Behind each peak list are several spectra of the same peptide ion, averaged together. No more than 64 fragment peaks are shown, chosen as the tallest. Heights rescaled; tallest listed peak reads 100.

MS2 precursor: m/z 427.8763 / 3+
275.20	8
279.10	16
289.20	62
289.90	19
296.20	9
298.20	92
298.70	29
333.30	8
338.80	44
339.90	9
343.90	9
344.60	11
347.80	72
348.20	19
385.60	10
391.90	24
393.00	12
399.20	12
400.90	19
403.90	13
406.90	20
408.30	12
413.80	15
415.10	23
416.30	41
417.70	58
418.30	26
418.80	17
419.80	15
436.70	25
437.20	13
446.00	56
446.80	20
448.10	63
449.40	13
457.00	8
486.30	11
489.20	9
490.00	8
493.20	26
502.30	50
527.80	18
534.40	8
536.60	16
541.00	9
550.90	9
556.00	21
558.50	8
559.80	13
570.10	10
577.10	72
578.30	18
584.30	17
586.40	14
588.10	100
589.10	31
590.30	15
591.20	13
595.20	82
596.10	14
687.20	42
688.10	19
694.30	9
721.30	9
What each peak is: 279.10 = b2; 298.20 = y5(2+); 347.80 = y6(2+); 391.90 = b3; 417.70 = b7(2+); 446.00 = y8(2+); 448.10 = y4; 489.20 = b4; 502.30 = y9(2+); 559.80 = y10(2+); 588.10 = b5; 589.10 = b5+i; 595.20 = y5; 596.10 = y5+i; 687.20 = b6; 688.10 = b6+i; 694.30 = y6
Rank 1: YDIPVVM[Oxidation]DSAR
Assignment confidence: high
Modifications: oxidation on M7
Chemical formula: C55H88N14O19S
Backbone bonds with an ion: 7 of 10
Protein match: Tryptophanase (tnaA, P0A853)
Location: 220-230
Order taken from the database: D8-R11

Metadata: The sample under study is from Escherichia coli. Fragmentation was carried out by CID. MS2 resolution: low (0.5 m/z tolerance).